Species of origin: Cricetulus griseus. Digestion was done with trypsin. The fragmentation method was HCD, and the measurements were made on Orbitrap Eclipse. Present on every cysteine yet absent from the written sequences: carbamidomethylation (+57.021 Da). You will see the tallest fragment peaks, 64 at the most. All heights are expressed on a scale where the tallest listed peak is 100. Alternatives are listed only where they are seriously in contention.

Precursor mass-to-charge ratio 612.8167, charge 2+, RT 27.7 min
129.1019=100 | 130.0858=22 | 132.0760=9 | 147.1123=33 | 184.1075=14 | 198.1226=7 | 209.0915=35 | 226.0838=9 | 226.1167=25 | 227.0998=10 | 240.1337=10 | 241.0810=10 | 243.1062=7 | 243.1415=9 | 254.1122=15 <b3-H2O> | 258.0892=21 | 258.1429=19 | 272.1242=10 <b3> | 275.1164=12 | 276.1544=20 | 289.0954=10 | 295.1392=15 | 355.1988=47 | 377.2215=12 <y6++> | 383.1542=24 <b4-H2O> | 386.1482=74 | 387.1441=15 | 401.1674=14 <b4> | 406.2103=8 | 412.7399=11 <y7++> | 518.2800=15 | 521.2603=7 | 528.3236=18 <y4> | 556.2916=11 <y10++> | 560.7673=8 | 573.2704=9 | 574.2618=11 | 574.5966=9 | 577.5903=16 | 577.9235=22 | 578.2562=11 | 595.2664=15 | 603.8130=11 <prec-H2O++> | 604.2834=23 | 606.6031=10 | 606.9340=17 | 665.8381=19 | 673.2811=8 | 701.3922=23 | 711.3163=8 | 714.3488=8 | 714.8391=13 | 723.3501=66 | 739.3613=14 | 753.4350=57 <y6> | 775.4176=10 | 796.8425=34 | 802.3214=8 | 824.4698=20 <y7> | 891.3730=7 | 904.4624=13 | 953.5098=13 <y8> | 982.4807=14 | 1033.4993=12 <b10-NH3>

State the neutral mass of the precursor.
1223.619 Da = 2 × (m/z − 1.00728).

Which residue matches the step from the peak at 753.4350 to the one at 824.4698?
The match is alanine (A): gap 71.0348, residue mass 71.0371.

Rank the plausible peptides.
(ac)-AGTEAPQPQKR
Estimated confidence: secure, 99%
Another precursor seems to contribute: NKGDEEEEEEKLEEK, charge 3, m/z 612.28; its peaks: 147.1123 y1, 276.1544 y2, 518.2800 y4, 673.2811 b6, 775.4176 y6, 802.3214 b7, 904.4624 y7